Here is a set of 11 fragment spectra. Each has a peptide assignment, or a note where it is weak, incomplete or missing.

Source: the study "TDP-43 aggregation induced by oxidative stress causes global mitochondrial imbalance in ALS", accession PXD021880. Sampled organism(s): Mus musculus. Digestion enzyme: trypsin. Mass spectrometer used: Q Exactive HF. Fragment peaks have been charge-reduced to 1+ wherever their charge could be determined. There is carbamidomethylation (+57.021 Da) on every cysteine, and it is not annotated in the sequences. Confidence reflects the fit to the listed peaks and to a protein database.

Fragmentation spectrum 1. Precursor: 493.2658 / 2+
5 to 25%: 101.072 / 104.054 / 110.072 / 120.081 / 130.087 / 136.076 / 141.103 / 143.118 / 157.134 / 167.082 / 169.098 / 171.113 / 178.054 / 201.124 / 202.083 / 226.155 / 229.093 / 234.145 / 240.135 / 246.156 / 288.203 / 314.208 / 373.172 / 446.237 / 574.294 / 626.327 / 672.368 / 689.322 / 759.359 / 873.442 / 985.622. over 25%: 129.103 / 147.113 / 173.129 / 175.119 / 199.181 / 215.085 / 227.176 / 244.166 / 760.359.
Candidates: none found
Observed mass: 984.517 Da

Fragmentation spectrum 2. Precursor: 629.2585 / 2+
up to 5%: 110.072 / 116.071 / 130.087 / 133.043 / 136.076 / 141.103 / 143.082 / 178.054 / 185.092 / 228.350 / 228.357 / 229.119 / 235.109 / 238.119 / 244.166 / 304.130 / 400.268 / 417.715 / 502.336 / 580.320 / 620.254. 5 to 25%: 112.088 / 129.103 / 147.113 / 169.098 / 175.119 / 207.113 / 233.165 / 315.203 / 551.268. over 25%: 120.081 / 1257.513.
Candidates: no peptide assigned
Observed mass: 1256.502 Da

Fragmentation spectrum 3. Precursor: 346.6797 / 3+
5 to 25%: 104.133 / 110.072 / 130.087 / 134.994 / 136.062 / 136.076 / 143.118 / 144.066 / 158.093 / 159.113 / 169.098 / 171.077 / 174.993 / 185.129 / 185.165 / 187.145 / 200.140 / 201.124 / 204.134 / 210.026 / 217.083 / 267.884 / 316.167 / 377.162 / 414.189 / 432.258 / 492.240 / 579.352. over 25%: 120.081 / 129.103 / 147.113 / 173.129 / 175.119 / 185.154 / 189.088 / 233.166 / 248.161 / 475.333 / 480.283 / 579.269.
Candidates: unknown
Observed mass: 1037.017 Da

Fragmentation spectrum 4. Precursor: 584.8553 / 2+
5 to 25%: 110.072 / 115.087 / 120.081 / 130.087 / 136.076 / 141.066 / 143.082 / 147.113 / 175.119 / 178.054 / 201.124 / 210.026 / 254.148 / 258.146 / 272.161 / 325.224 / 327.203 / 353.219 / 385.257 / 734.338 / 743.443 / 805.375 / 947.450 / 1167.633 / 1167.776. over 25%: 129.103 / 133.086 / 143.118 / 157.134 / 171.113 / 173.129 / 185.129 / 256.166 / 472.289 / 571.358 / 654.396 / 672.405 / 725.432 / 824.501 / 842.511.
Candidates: no confident match
Observed mass: 1167.696 Da

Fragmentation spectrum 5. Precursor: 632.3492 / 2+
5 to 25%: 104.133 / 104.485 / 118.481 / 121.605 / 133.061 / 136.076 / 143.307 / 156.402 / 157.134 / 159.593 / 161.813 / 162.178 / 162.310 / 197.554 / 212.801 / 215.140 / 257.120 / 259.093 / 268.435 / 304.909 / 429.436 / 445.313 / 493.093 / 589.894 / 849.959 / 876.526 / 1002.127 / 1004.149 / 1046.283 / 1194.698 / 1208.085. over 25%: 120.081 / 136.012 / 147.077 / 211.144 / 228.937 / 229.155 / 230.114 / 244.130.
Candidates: unidentified
Observed mass: 1262.684 Da

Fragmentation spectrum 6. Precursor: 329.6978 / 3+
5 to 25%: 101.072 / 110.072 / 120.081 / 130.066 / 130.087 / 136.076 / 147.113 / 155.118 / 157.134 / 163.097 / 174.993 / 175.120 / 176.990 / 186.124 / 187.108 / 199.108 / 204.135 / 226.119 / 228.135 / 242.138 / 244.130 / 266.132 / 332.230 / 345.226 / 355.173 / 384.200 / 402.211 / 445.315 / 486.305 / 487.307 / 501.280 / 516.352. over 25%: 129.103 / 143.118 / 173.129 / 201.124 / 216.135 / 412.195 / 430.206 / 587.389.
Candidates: not identified
Observed mass: 986.072 Da

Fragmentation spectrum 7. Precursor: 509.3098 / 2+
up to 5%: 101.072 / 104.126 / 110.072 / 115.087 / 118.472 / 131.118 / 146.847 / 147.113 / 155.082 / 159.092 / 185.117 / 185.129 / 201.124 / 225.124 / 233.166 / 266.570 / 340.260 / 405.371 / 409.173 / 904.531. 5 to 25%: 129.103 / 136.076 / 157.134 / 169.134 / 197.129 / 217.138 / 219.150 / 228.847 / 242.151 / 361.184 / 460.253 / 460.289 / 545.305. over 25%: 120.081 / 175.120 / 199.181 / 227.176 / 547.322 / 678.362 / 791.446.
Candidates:
1. LLIMSATLR, probability 95%
Calculated monoisotopic mass: 1016.6052 Da
Backbone bonds with an ion: 6 of 8
Source protein: DEAH (Asp-Glu-Ala-His) box polypeptide 37 (Dhx37, Q6NZL1)
Observed mass: 1016.605 Da
Assignments: y1 at 175.120 | a2 at 199.181 | b2 at 227.176 | b3 at 340.260 | y4 at 460.289 | y5 at 547.322 | y6 at 678.362 | y7 at 791.446 | y8 at 904.531

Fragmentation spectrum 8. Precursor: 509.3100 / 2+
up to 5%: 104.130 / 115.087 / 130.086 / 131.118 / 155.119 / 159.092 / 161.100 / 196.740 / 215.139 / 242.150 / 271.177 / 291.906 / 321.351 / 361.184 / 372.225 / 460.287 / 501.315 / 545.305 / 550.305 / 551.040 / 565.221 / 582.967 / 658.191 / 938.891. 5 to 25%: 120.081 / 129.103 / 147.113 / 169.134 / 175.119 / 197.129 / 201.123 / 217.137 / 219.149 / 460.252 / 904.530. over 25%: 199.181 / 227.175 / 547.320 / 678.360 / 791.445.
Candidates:
1. LLIMSATLR, probability 98%
Calculated monoisotopic mass: 1016.6052 Da
Backbone bonds with an ion: 6 of 8
Source protein: DEAH (Asp-Glu-Ala-His) box polypeptide 37 (Dhx37, Q6NZL1)
Observed mass: 1016.605 Da
Assignments: y1 at 175.119 | internal-TL-H2O at 197.129 | a2 at 199.181 | internal-TL at 215.139 | b2 at 227.175 | y2-NH3 at 271.177 | y3-NH3 at 372.225 | y4 at 460.287 | y5 at 547.320 | y6 at 678.360 | y7 at 791.445 | y8 at 904.530

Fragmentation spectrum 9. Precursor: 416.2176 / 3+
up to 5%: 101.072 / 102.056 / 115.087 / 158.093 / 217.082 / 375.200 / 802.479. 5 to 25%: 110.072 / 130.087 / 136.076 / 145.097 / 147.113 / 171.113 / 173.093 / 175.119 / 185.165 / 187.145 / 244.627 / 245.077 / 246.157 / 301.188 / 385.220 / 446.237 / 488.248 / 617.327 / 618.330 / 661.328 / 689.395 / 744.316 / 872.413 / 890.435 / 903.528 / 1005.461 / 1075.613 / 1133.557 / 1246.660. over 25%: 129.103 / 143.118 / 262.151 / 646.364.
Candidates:
1. LKDEDLRDSR, probability 99%
Calculated monoisotopic mass: 1245.6313 Da
Backbone bonds with an ion: 6 of 9
Source protein: U3 small nucleolar RNA-associated protein NOL7 (Nol7, Q9D7Z3)
Observed mass: 1245.631 Da
Assignments: imm. E at 102.056 | y1-NH3 at 158.093 | y1 at 175.119 | y2 at 262.151 | internal-DLR at 385.220 | y5 at 646.364 | y7 at 890.435 | y8 at 1005.461 | y9 at 1133.557

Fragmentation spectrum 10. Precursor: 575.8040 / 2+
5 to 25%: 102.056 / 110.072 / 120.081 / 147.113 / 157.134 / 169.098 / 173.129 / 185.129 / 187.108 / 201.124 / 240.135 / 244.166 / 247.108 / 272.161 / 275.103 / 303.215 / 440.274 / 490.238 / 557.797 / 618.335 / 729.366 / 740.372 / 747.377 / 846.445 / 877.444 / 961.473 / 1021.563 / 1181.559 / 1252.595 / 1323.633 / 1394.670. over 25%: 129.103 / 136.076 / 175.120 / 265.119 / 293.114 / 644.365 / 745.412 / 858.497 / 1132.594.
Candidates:
1. EYLTGFHKR, probability 99%
Calculated monoisotopic mass: 1149.5931 Da
Backbone bonds with an ion: 7 of 8
Source protein: Nucleolar protein 12 (Nol12, Q8BG17)
Observed mass: 1149.593 Da
Assignments: a1 at 102.056 | imm. H at 110.072 | imm. F at 120.081 | imm. Y at 136.076 | y1 at 175.120 | a2 at 265.119 | internal-LTG at 272.161 | b2-H2O at 275.103 | b2 at 293.114 | y2 at 303.215 | y3 at 440.274 | y5 at 644.365 | y6 at 745.412 | y7 at 858.497 | y8 at 1021.563

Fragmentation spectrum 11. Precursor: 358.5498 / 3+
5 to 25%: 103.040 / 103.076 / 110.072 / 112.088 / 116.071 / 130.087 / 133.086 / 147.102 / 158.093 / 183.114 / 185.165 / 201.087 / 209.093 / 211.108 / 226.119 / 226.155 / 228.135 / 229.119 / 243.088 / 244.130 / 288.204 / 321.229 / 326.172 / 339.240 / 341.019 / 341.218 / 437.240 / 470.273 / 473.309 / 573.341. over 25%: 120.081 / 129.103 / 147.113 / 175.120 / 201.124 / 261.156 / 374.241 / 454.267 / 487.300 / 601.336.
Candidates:
1. KPIDFVLNK, probability 99%
Calculated monoisotopic mass: 1072.6281 Da
Backbone bonds with an ion: 7 of 8
Source protein: Zinc finger protein 800 (Znf800, Q0VEE6)
Observed mass: 1072.628 Da
Assignments: imm. F at 120.081 | y1-H2O at 129.103 | y1-NH3 at 130.087 | y1 at 147.113 | internal-ID-CO at 201.124 | b2 at 226.155 | internal-LN at 228.135 | internal-ID at 229.119 | y2-NH3 at 244.130 | y2 at 261.156 | b3-H2O at 321.229 | internal-PID at 326.172 | b3 at 339.240 | y3 at 374.241 | b4-NH3 at 437.240 | b4 at 454.267 | y4 at 473.309 | a5 at 573.341 | b5 at 601.336